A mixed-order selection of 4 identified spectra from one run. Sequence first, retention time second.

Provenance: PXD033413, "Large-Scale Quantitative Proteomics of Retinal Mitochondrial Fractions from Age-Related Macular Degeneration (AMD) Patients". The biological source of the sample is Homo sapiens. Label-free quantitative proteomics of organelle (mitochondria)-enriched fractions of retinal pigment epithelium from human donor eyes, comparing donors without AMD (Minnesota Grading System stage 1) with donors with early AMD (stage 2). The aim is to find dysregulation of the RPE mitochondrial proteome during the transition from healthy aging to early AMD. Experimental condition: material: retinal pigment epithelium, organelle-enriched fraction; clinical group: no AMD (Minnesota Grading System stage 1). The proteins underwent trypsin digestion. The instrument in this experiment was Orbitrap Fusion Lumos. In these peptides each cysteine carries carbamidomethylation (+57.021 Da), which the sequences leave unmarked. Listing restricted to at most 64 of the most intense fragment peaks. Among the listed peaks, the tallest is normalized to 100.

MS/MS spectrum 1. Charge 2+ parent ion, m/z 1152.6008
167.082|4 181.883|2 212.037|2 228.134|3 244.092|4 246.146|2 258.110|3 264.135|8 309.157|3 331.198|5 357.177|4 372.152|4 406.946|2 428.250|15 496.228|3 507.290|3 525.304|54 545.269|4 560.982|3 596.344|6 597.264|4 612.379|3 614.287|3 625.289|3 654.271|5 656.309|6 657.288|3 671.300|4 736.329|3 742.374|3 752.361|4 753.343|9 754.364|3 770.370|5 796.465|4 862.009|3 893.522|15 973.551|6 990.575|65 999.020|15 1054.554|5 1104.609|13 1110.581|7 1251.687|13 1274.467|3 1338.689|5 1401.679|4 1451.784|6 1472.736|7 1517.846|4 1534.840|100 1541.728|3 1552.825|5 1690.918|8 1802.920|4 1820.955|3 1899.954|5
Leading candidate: LNEQEGVPSVFNPPPSRPLQV [secure]
Peak labels: {"1534.840": "y14", "990.575": "y9", "893.522": "y8", "1251.687": "y11", "1104.609": "y10", "753.343": "b7-NH3", "1690.918": "y16", "973.551": "y9-NH3", "770.370": "b7", "654.271": "b6-NH3", "671.300": "b6", "545.269": "int. PSVFN", "372.152": "int. NEQ", "357.177": "b3", "796.465": "y7", "244.092": "int. NE", "752.361": "b7-H2O", "258.110": "int. EQ", "228.134": "b2", "742.374": "a7", "309.157": "int. NPP", "614.287": "b5", "612.379": "y5", "246.146": "y2"}
Eluted at 107.1 min

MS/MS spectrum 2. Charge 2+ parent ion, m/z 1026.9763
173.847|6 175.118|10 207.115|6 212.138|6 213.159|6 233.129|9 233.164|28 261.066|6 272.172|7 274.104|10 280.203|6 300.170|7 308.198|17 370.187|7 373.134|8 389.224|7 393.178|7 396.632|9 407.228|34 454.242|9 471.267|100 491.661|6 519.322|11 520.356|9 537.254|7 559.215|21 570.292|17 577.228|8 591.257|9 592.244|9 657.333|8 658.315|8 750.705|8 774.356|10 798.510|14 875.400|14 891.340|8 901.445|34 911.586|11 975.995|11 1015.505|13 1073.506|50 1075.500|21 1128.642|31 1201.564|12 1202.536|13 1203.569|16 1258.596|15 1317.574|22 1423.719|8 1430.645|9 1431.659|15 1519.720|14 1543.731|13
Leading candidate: FLTGDFNGWNPFSYPYK [secure]
Peak labels: {"407.228": "y3", "901.445": "y7", "233.164": "a2", "570.292": "y4", "1258.596": "y10", "1519.720": "y12", "1015.505": "y8", "1201.564": "y9", "274.104": "int. TGD", "657.333": "y5"}
Eluted at 139.9 min

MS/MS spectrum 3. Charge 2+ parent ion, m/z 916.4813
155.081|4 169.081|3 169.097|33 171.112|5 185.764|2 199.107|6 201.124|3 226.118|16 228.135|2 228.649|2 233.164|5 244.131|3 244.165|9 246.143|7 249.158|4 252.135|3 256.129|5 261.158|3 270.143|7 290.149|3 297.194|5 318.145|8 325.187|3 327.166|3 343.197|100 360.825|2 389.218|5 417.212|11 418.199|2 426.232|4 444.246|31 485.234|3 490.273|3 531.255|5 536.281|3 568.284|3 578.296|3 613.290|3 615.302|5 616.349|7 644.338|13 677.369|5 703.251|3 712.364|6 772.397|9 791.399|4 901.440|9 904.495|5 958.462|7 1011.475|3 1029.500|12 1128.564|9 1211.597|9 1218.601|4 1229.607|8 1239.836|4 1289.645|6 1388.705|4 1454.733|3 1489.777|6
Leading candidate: FLPGYVGGIQEGAVTPAGV [secure]
Peak labels: {"343.197": "y4", "169.097": "int. PA", "444.246": "y5", "226.118": "int. PAG", "417.212": "int. PGYV", "318.145": "int. PGY", "246.143": "y3", "270.143": "int. TPA", "1289.645": "b13", "1489.777": "b15", "199.107": "int. TP", "904.495": "b9", "233.164": "a2", "677.369": "b6", "531.255": "int. PGYVGG", "171.112": "int. GI", "155.081": "int. PG", "1218.601": "b12", "791.399": "b8", "1388.705": "b14", "426.232": "y5-H2O", "261.158": "b2", "325.187": "y4-H2O", "201.124": "int. VT", "327.166": "int. TPAG", "578.296": "b5", "252.135": "int. TPA-H2O", "228.135": "y3-H2O"}
Eluted at 125.9 min

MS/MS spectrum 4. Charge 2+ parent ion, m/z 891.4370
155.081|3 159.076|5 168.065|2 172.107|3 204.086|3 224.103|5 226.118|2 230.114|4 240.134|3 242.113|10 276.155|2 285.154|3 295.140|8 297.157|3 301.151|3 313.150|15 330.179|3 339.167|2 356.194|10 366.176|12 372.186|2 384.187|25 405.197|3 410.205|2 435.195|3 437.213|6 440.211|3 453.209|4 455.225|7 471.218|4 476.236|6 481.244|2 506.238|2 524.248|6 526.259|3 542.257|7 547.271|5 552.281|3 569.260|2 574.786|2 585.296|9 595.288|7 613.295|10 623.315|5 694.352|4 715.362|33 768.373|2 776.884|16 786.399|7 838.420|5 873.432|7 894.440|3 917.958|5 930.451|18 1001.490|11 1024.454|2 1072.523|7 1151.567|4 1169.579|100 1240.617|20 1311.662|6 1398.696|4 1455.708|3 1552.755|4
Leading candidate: SAAPGSAAPAAGSAPAAAEEK [secure]
Peak labels: {"1169.579": "y13", "715.362": "y7", "384.187": "b5", "1240.617": "y14", "930.451": "y10", "776.884": "y18++", "313.150": "int. APGS", "366.176": "b5-H2O", "1001.490": "y11", "356.194": "a5", "242.113": "int. PGS", "613.295": "b8", "585.296": "y13++", "455.225": "int. PAAGSA", "595.288": "b8-H2O", "1072.523": "y12", "542.257": "b7", "873.432": "y9", "786.399": "y8", "1311.662": "y15", "476.236": "y4", "524.248": "b7-H2O", "547.271": "y5", "159.076": "b2", "224.103": "int. PGS-H2O", "1151.567": "y13-H2O", "471.218": "b6", "1552.755": "y18", "453.209": "b6-H2O", "1398.696": "y16", "230.114": "b3", "155.081": "int. PG", "440.211": "int. PAAAE", "240.134": "int. AAP", "1455.708": "y17", "297.157": "int. AAPG", "405.197": "y3", "768.373": "y18-NH3++", "226.118": "int. APG", "481.244": "int. PGSAAP", "569.260": "int. PAAAEE", "276.155": "y2"}
Eluted at 27.0 min